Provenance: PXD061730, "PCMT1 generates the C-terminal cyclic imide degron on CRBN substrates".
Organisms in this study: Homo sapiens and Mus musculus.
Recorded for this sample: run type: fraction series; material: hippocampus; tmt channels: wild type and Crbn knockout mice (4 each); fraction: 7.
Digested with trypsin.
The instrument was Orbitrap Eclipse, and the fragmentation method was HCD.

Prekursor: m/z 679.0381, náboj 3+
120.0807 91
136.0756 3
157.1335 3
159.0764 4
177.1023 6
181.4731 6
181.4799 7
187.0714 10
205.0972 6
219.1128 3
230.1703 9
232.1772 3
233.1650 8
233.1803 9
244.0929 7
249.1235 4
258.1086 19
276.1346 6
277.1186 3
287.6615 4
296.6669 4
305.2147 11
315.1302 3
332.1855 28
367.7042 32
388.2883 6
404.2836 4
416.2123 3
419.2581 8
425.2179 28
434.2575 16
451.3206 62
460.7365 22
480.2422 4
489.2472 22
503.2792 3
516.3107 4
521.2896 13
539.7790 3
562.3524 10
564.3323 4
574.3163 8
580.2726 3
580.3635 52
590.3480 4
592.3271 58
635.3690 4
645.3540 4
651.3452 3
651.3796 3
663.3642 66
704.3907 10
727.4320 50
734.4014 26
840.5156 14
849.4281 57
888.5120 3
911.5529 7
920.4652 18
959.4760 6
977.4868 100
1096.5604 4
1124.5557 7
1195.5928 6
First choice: [+304.2071]-ESAAADAGFALFEK[+304.2071] [99%]
Calculated monoisotopic mass: 2034.0919 Da | Mass error: +0.3 ppm | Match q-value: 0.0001
Peak identities:
immonium F 120.0807
int SA 159.0764
int GF-CO 177.1023
int AD 187.0714
int GF 205.0972
int FA 219.1128
int DAG 244.0929
int FE-CO 249.1235
int AAD 258.1086
int AGF 276.1346
int FE 277.1186
intact tag 305.2147
int ADAG 315.1302
b(1)+ 434.2575
y(1)+ 451.3206
b(2)-H2O+ 503.2792
b(2)+ 521.2896
y(2)-H2O+ 562.3524
a(3)+ 564.3323
b(3)-H2O+ 574.3163
y(2)+ 580.3635
b(3)+ 592.3271
a(4)+ 635.3690
b(4)-H2O+ 645.3540
b(4)+ 663.3642
y(3)+ 727.4320
b(5)+ 734.4014
y(4)+ 840.5156
b(6)+ 849.4281
y(5)+ 911.5529
b(7)+ 920.4652
b(8)-H2O+ 959.4760
b(8)+ 977.4868
a(9)+ 1096.5604
b(9)+ 1124.5557
b(10)+ 1195.5928